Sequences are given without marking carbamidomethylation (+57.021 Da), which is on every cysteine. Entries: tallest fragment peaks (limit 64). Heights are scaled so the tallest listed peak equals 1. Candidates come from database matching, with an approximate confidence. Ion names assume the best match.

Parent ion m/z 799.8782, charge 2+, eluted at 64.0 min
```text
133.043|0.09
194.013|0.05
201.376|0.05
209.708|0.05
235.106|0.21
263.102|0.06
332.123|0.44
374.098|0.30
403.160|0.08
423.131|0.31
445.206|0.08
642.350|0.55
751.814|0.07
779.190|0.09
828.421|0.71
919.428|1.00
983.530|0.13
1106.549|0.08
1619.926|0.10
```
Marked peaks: y5 (642.35), y8 +NNI (983.53), b3 +(-17.03)-QDM(+15.99) (374.10)
Proposed peptides: {"(-17.03)-QDM(+15.99)LENNIPEIQR": "90%"}
Modifications: cyclisation to pyroglutamate on the N-terminus and oxidation on M3 | Molecular formula: C66H107N19O25S | Error: +0.8 ppm | Share of listed intensity explained: 22% | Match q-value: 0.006 | Protein match: RNA helicase (GSPATT00013345001, A0D4B2) | Taxon: Paramecium tetraurelia | Residues whose order the peaks leave open: Q1-M3, L4-E5, N6-I8, P9-R13

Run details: Organism: Paramecium tetraurelia. Protease: trypsin. Instrument: timsTOF Pro 2.